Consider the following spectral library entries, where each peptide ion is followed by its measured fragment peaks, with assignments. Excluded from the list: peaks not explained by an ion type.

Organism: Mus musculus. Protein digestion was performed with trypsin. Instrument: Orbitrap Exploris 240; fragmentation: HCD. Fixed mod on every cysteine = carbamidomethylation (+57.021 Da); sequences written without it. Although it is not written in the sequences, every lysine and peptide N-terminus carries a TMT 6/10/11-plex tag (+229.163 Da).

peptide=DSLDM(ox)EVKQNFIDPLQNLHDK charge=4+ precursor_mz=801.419
• 110.070 — 46 imm(H)
• 120.079 — 26 imm(F)
• 183.146 — 25 PL-28 internal
• 211.140 — 23 PL internal
• 230.166 — 70 tag ion
• 243.105 — 12 QN internal
• 314.679 — 57 y3(2+)
• 339.197 — 12 PLQ internal
• 371.220 — 10 y4(2+)
• 376.270 — 92 y1
• 483.266 — 12 y6-18(2+)
• 491.295 — 97 y2
• 545.306 — 14 b3
• 548.811 — 11 y7(2+)
• 597.335 — 24 y8(2+)
• 600.356 — 10 KQN internal
• 628.351 — 100 y3
• 632.334 — 10 a4
• 660.328 — 60 b4
• 696.865 — 11 b8(2+)
• 741.431 — 19 y4
• 743.364 — 10 b5-64
• 817.911 — 20 b10(2+)
• 855.475 — 29 y5
• 872.410 — 16 b6-64
• 891.447 — 9 b11(2+)
• 891.949 — 12 b11(2+) iso1
• 936.403 — 22 b6
• 983.528 — 15 y6
• 1005.497 — 40 b13(2+)
Assignment confidence: 99%

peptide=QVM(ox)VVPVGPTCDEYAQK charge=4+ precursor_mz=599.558
• 133.041 — 5 imm(C(cam))
• 136.074 — 47 imm(Y)
• 155.079 — 7 GP internal
• 169.131 — 24 VP-28 internal
• 171.110 — 5 PT-28 internal
• 197.125 — 7 VP internal
• 199.104 — 4 PT internal
• 230.167 — 23 tag ion
• 238.115 — 5 GPT-18 internal
• 244.154 — 6 y2-17(2+)
• 245.073 — 4 DE internal
• 254.146 — 6 PVG internal
• 256.125 — 5 GPT internal
• 276.061 — 6 CD internal
• 358.223 — 20 b1
• 376.270 — 54 y1
• 377.107 — 3 TCD internal
• 405.102 — 8 CDE internal
• 429.297 — 6 a2
• 457.290 — 73 b2
• 474.157 — 9 PTCD internal
• 486.316 — 4 y2-18
• 487.300 — 15 y2-17
• 504.327 — 52 y2
• 540.326 — 28 b3-64
• 575.363 — 66 y3
• 604.323 — 100 b3
• 639.392 — 19 b4-64
• 670.813 — 4 y9(2+)
• 675.395 — 19 a4
• 703.389 — 80 b4
• 738.464 — 8 b5-64
• 774.463 — 4 a5
• 802.456 — 33 b5
• 849.451 — 5 y5-18
• 867.463 — 14 y5
• 982.489 — 13 y6
• 998.573 — 5 b7
• 1055.595 — 4 b8
• 1142.516 — 10 y7
• 1243.564 — 7 y8
• 1397.633 — 7 y10
Assignment confidence: 99%

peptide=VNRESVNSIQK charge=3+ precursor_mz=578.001
• 230.166 — 72 tag ion
• 300.190 — 13 b3(2+)
• 329.176 — 11 SIQ internal
• 329.233 — 10 b1
• 364.711 — 9 b4(2+)
• 376.270 — 61 y1
• 408.226 — 15 b5(2+)
• 443.276 — 9 b2
• 486.318 — 10 y2-18
• 487.300 — 37 y2-17
• 504.327 — 100 y2
• 514.780 — 37 b7(2+)
• 549.290 — 14 b8-18(2+)
• 558.295 — 49 b8(2+)
• 571.995 — 8 precursor-18(3+)
• 572.325 — 15 precursor-17(3+)
• 582.346 — 16 b3-17
• 614.836 — 15 b9(2+)
• 617.409 — 28 y3
• 678.864 — 21 b10(2+)
• 704.438 — 33 y4
• 711.387 — 34 b4-17
• 798.417 — 51 b5-17
• 801.453 — 12 y5-17
• 818.479 — 32 y5
• 886.515 — 9 a6
• 897.485 — 21 b6-17
• 914.511 — 8 b6
• 1004.577 — 10 y7
• 1011.526 — 15 b7-17
• 1028.551 — 13 b7
• 1087.587 — 18 a8
• 1098.557 — 17 b8-17
• 1115.583 — 21 b8
• 1133.619 — 9 y8
• 1200.673 — 28 a9
• 1228.667 — 12 b9
• 1328.724 — 11 a10
• 1356.719 — 10 b10
Assignment confidence: 99%